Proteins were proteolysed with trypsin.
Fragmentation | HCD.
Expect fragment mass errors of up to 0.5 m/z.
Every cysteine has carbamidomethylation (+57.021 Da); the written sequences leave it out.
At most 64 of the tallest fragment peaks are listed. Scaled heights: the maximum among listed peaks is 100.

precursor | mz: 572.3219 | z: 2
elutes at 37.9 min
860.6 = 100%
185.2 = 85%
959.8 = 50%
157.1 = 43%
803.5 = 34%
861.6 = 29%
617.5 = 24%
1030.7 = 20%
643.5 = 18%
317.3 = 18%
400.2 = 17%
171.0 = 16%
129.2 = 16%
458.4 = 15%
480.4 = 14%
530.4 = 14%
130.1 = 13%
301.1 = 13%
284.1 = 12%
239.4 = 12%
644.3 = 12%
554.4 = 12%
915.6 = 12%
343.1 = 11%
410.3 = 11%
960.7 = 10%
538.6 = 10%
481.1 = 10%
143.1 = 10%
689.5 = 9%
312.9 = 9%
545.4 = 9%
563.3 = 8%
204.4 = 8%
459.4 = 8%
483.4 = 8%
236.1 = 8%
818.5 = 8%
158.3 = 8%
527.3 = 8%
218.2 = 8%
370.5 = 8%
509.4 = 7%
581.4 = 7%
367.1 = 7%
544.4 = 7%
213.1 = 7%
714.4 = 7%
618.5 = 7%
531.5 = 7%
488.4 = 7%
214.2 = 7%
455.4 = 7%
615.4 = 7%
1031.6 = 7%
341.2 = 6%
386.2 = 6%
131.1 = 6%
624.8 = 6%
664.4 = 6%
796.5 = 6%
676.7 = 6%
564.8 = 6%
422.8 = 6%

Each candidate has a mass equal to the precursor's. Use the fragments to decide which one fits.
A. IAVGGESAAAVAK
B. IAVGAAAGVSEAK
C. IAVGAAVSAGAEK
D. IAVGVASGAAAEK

Chosen: A (IAVGGESAAAVAK).

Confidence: near certain, 99%
What each peak is: 129.2 -> y1-H2O, 157.1 -> a2, 185.2 -> b2, 218.2 -> y2, 317.3 -> y3, 341.2 -> b4, 459.4 -> y5, 480.4 -> y11 2+, 509.4 -> b6-H2O, 527.3 -> b6, 530.4 -> y6, 563.3 -> parent-H2O 2+, 617.5 -> y7, 618.5 -> y7 isotope, 803.5 -> y9, 860.6 -> y10, 861.6 -> y10 isotope, 959.8 -> y11, 960.7 -> y11 isotope, 1030.7 -> y12, 1031.6 -> y12 isotope